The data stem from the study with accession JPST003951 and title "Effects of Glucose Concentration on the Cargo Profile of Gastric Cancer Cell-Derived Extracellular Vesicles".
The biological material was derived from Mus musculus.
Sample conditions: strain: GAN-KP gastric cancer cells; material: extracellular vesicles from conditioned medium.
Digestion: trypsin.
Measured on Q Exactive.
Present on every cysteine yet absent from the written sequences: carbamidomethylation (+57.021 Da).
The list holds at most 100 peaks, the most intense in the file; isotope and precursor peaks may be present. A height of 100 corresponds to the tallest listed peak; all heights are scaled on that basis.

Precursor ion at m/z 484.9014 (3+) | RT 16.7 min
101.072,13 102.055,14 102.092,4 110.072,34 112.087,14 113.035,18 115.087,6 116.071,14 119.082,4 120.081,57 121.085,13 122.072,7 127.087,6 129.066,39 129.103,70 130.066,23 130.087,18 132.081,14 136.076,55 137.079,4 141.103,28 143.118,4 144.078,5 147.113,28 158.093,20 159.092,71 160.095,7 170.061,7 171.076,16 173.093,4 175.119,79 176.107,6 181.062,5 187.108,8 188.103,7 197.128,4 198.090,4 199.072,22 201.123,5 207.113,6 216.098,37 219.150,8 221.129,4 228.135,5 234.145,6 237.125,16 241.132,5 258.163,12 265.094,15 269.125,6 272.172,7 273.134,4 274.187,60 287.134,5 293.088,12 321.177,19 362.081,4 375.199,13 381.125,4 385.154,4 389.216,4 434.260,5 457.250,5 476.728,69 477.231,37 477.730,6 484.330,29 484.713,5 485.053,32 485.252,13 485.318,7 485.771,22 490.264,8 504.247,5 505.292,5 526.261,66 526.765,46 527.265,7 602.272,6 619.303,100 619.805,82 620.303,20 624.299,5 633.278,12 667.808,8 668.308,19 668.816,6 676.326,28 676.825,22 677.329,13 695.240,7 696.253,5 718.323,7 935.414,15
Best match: TNWVYREEAER 0.99
Formula: C63H93N19O21; Calculated mass: 1451.6793 Da; Precursor error: +2.1 ppm; Intensity explained: 51%; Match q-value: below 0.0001
Assignments:
| m/z | ion |
|---|---|
| 175.119 | y1 |
| 375.199 | y3 |
| 188.103 | y3 2+ |
| 504.247 | y4 |
| 633.278 | y5 |
| 476.728 | y7 2+ |
| 526.261 | y8 2+ |
| 619.303 | y9 2+ |
| 676.326 | y10 2+ |
| 216.098 | b2 |
| 158.093 | y1-NH3 |
| 287.134 | y2-NH3 |
| 935.414 | y7-NH3 |
| 667.808 | y10-NH3 2+ |
| 198.090 | b2-H2O |
| 199.072 | b2-NH3 |
| 385.154 | b3-NH3 |
| 102.055 | Imm-E |
| 112.087 | Imm-R-NH3 |
| 136.076 | Imm-Y |
| 159.092 | Imm-W |
| 137.079 | Imm-Y isotope |
| 160.095 | Imm-W isotope |
| 477.231 | y7 2+ isotope |
| 477.730 | y7 2+ 2nd isotope |
| 526.765 | y8 2+ isotope |
| 527.265 | y8 2+ 2nd isotope |
| 619.805 | y9 2+ isotope |
| 620.303 | y9 2+ 2nd isotope |
| 676.825 | y10 2+ isotope |
| 677.329 | y10 2+ 2nd isotope |